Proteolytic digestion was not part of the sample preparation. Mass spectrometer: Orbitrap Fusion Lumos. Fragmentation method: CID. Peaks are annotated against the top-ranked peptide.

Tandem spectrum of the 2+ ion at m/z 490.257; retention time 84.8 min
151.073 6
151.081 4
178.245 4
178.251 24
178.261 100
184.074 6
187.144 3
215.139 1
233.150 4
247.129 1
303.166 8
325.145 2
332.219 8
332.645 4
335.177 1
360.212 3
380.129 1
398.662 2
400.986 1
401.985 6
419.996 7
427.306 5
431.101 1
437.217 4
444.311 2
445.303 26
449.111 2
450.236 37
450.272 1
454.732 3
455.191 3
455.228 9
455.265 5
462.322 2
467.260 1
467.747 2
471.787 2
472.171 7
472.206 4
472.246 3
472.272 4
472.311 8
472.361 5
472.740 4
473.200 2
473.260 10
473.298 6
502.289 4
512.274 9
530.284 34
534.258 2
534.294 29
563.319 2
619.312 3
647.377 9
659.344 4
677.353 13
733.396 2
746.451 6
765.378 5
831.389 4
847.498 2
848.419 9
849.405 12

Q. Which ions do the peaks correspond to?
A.
mz,ion
303.166,y3
450.236,y4
563.319,y5
765.378,y7
215.139,b2
530.284,b5
677.353,b6
848.419,b8
512.274,b5-H2O
659.344,b6-H2O
831.389,b8-NH3
187.144,a2
502.289,a5

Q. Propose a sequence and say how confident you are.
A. TLSDIFGNL
Certainty: high

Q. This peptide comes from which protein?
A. SRR1-like protein (SRRD, Q9UH36), residues 103 to 111.